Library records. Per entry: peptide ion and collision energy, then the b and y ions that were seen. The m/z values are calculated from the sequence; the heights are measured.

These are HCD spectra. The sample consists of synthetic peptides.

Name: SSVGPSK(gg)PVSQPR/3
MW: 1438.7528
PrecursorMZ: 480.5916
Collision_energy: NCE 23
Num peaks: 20
175.071 17 b2
244.135 3 y4^2
272.172 4 y2
274.140 4 b3
331.161 10 b4
342.195 40 y6^2
379.196 4 b7^2
400.230 3 y3
428.214 2 b5
463.264 8 y7^2
477.256 3 b9^2
487.262 32 y4
506.780 2 y8^2
555.307 56 y9^2
583.817 100 y10^2
586.331 9 y5
633.352 53 y11^2
676.868 3 y12^2
683.383 55 y6
757.384 12 b7

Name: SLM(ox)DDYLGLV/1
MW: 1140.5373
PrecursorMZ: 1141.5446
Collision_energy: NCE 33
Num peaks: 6
201.123 25 b2
348.159 34 b3
463.186 27 b4
578.213 100 b5
741.276 60 b6
911.382 24 b8

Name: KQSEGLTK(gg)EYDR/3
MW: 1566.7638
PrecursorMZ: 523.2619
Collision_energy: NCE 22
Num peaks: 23
175.119 17 y1
257.161 4 b2
290.146 13 y2
344.193 8 b3
372.698 17 b7^2
412.698 62 y5^2
453.209 53 y3
463.222 93 y6^2
473.235 18 b4
493.767 33 b8^2
519.764 6 y7^2
530.257 16 b5
548.275 15 y8^2
558.288 31 b9^2
582.252 100 y4
639.820 13 b10^2
643.341 63 b6
656.312 21 y10^2
697.333 21 b11^2
720.342 33 y11^2
744.389 33 b7
824.390 32 y5
925.437 17 y6

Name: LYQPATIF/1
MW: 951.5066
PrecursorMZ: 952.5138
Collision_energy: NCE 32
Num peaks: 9
277.155 42 b2
279.170 9 y2
405.213 55 b3
502.266 5 b4
548.308 100 y5
573.303 7 b5
674.351 11 b6
676.366 10 y6
787.435 7 b7

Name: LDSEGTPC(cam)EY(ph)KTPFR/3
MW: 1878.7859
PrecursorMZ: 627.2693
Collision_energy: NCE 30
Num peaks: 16
175.119 14 y1
229.118 44 b2
316.150 4 b3
419.240 19 y3
520.288 12 y4
590.746 4 y8^2
639.273 100 y9^2
648.383 6 y5
689.797 5 y10^2
718.307 19 y11^2
826.345 31 y13^2
883.858 18 y14^2
891.412 10 y6
1020.455 4 y7
1180.486 5 y8
1277.538 24 y9

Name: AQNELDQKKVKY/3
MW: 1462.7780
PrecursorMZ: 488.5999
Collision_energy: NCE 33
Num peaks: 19
182.081 27 y1
200.103 59 b2
310.176 59 y2
314.146 5 b3
333.221 2 y5^2
397.250 15 y6^2
409.245 14 y3
443.188 3 b4
454.764 21 y7^2
511.306 38 y8^2
537.340 23 y4
575.827 27 y9^2
632.848 100 y10^2
665.434 14 y5
696.878 4 y11^2
793.493 11 y6
908.520 24 y7
1021.604 15 y8
1150.647 1 y9

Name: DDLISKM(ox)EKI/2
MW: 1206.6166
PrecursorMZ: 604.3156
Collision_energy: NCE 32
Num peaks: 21
132.102 9 y1
231.061 35 b2
260.197 12 y2
344.145 100 b3
376.205 5 y6^2
389.239 6 y3
432.747 16 y7^2
457.229 10 b4
489.289 23 y8^2
536.275 11 y4
538.768 8 b9^2
544.261 4 b5
546.802 12 y9^2
664.370 10 y5
672.356 2 b6
751.402 85 y6
819.392 3 b7
864.486 35 y7
948.434 9 b8
977.570 4 y8
1076.529 3 b9

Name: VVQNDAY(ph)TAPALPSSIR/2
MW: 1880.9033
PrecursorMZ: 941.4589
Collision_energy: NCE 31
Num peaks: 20
175.119 6 y1
199.144 7 b2
327.203 7 b3
375.235 2 y3
441.246 2 b4
462.267 2 y4
556.273 5 b5
559.320 79 y5
627.310 3 b6
672.404 13 y6
743.441 5 y7
840.494 100 y8
870.339 3 b7
911.531 25 y9
1012.579 37 y10
1042.424 3 b9
1255.608 19 y11
1326.645 17 y12
1441.672 11 y13
1555.715 7 y14

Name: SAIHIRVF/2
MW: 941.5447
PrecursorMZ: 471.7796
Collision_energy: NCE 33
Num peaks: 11
159.076 12 b2
272.160 2 b3
336.203 97 y5^2
392.745 19 y6^2
409.219 22 b4
421.256 53 y3
428.264 5 y7^2
522.303 6 b5
534.340 100 y4
671.399 93 y5
784.483 20 y6